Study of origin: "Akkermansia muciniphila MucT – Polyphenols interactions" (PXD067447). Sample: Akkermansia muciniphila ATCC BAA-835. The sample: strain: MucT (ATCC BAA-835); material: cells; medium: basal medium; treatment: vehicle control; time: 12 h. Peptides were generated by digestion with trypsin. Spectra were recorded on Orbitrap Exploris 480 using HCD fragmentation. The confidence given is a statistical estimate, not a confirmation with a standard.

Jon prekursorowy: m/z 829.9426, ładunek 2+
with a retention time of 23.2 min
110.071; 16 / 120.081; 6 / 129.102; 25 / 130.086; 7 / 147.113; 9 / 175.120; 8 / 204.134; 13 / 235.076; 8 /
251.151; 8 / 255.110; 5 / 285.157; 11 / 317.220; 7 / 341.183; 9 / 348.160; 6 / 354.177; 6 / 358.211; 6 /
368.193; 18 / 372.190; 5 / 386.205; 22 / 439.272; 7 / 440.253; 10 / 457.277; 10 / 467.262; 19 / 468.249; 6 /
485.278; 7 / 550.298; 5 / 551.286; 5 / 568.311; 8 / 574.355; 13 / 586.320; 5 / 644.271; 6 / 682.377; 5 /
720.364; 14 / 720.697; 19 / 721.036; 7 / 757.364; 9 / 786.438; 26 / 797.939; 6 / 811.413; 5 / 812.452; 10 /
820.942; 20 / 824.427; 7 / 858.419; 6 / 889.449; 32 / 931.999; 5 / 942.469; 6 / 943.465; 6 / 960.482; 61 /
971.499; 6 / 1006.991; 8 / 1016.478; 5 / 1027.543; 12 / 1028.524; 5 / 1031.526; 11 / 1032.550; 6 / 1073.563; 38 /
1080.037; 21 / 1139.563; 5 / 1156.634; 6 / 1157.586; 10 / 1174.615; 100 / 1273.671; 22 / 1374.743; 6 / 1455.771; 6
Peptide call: LGNTVTIACPDKELGK
Posterior probability: 0.99
Mass error: -0.2 ppm | Share of listed intensity explained: 67% | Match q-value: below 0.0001 | From protein: Beta-hexosaminidase Amuc_2136 (Amuc_2136, B2UPR7) | Position in protein: 129-144
What each peak is: 1174.615 y11, 960.482 y9, 1073.563 y10, 889.449 y8, 786.438 y7, 129.102 y1-H2O, 386.205 b4, 1273.671 y12, 820.942 p-H2O++, 467.262 b5-H2O, 368.193 b4-H2O, 574.355 y5, 204.134 y2, 285.157 b3, 457.277 a5, 1157.586 y11-NH3, 341.183 internal-PDK, 147.113 y1, 568.311 b6-H2O, 130.086 y1-NH3, 485.278 b5, 317.220 y3, 1374.743 y13, 1455.771 b14, 943.465 y9-NH3, 942.469 y9-H2O, 358.211 a4, 468.249 b5-NH3, 682.377 b7-NH3, 586.320 b6, 372.190 internal-GNTV